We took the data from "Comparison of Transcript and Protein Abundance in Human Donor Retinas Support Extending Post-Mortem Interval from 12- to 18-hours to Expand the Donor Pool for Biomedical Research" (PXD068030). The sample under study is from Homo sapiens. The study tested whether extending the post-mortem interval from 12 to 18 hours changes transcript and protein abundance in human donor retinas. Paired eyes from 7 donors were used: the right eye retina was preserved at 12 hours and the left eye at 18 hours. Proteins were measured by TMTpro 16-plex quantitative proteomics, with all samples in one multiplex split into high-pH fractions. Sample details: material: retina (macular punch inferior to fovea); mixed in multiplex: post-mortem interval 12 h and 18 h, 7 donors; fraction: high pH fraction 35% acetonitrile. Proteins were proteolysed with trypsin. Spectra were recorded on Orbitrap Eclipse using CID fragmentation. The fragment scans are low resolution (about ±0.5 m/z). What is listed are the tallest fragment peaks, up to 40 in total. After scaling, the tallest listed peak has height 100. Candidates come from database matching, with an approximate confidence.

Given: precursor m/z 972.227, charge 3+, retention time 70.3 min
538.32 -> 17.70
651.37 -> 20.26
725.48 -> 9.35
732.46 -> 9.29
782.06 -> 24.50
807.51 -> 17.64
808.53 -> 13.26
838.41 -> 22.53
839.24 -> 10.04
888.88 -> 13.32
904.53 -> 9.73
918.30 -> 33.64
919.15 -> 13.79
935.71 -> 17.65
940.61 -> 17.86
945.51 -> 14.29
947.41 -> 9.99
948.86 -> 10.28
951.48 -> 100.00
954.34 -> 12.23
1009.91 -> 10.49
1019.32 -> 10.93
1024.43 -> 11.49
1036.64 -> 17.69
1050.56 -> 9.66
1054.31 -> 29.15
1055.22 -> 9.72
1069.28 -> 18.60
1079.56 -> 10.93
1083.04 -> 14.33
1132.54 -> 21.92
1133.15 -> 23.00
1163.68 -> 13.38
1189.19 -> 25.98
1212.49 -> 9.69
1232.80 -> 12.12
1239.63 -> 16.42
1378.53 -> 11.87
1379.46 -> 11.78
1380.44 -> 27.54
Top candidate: [TMTpro]-K[TMTpro]NENLQNLLC[Carbamidomethyl]GSGAGVISK[TMTpro]
Match probability: 0.99
Molecular formula: C107[13C]21H219N29[15N]6O38S; Matched intensity: 40%; Bonds covered: 10 of 18; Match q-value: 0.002; Species: Homo sapiens
What each peak is: 538.32 y2, 651.37 y3, 725.48 b7^2, 732.46 y4-H2O, 782.06 b8^2 or y13-NH3^2, 807.51 y5, 838.41 b9^2, 918.30 b10^2, 935.71 y7, 1019.32 b13^2, 1079.56 y9, 1083.04 b15^2, 1132.54 b16^2, 1189.19 b17^2, 1232.80 b18^2, 1239.63 y10